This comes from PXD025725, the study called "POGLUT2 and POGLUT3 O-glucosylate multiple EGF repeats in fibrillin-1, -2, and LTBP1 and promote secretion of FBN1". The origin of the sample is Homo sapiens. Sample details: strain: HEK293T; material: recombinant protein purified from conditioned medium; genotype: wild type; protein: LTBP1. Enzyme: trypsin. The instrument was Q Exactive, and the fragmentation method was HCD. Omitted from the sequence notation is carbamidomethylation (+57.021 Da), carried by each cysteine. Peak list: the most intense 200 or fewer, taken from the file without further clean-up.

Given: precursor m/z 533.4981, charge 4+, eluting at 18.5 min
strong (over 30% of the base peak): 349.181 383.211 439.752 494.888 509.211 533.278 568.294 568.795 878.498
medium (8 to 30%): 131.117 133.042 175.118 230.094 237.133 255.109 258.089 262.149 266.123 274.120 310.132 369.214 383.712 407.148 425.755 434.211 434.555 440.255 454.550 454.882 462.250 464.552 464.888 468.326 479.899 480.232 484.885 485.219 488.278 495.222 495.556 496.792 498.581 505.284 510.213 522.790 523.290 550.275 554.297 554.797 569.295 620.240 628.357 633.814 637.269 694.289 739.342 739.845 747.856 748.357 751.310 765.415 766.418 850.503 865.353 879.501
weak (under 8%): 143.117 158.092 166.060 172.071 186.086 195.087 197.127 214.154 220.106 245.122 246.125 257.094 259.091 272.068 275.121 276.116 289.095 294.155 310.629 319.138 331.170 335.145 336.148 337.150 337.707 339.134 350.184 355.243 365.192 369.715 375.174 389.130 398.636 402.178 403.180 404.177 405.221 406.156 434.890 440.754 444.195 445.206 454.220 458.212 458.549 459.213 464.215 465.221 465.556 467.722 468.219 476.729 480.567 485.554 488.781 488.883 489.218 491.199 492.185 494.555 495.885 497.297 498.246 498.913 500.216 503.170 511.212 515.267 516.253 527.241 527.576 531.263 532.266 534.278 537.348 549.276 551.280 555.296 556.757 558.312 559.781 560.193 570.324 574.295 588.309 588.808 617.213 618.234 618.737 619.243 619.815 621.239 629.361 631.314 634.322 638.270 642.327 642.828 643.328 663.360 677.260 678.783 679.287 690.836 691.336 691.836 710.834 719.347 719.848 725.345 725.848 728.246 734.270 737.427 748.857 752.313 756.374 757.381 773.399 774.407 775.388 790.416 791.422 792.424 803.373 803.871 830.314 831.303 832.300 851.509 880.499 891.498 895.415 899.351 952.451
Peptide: RVVICHLPCMNGGQCSSR
Est. probability: 99%
Monoisotopic mass: 2129.9703 Da
Precursor mass error: -3.3 ppm
Share of listed intensity explained: 56%
Cleavages seen: 15 of 17
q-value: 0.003
Species: Homo sapiens
Neutral mass: 2129.963 Da
Annotation: 175.118 (y1); 262.149 (y2); 349.181 (y3); 509.211 (y4); 255.109 (y4^2); 637.269 (y5); 319.138 (y5^2); 694.289 (y6); 751.310 (y7); 865.353 (y8); 355.243 (b3); 468.326 (b4); 628.357 (b5); 765.415 (b6); 383.211 (b6^2); 878.498 (b7); 439.752 (b7^2); 488.278 (b8^2); 568.294 (b9^2); 633.814 (b10^2); 690.836 (b11^2); 719.347 (b12^2); 479.899 (b12^3); 747.856 (b13^2); 158.092 (y1-NH3); 245.122 (y2-NH3); 331.170 (y3-H2O); 491.199 (y4-H2O); 492.185 (y4-NH3); 620.240 (y5-NH3); 310.132 (y5-H2O^2); 677.260 (y6-NH3); 339.134 (y6-NH3^2); 618.234 (y11-H2O^2); 559.781 (b9-NH3^2); 710.834 (b12-NH3^2); 739.342 (b13-NH3^2); 803.373 (b14-NH3^2); 850.503 (a7); 172.071 (int NG); 186.086 (int GQ); 230.094 (int PC-CO); 246.125 (int IC-CO); 258.089 (int PC); 274.120 (int IC); 289.095 (int QC); 389.130 (int PCM); 503.170 (int PCMN); 560.193 (int PCMNG); 617.213 (int PCMNGG); 133.042 (imm C(cam)); 259.091 (int PC iso1); 275.121 (int IC iso1); 350.184 (y3 iso1); 383.712 (b6^2 iso1); 440.255 (b7^2 iso1); 440.754 (b7^2 iso2); 480.232 (b12^3 iso1); 480.567 (b12^3 iso2); 488.781 (b8^2 iso1); 510.213 (y4 iso1); 511.212 (y4 iso2); 568.795 (b9^2 iso1); 569.295 (b9^2 iso2); 618.737 (y11-H2O^2 iso1); 619.243 (y11-H2O^2 iso2); 621.239 (y5-NH3 iso1); 629.361 (b5 iso1); 638.270 (y5 iso1); 691.336 (b11^2 iso1); 691.836 (b11^2 iso2); 719.848 (b12^2 iso1); 739.845 (b13-NH3^2 iso1); 748.357 (b13^2 iso1); 748.857 (b13^2 iso2); 752.313 (y7 iso1); 766.418 (b6 iso1); 803.871 (b14-NH3^2 iso1); 851.509 (a7 iso1); 879.501 (b7 iso1); 880.499 (b7 iso2)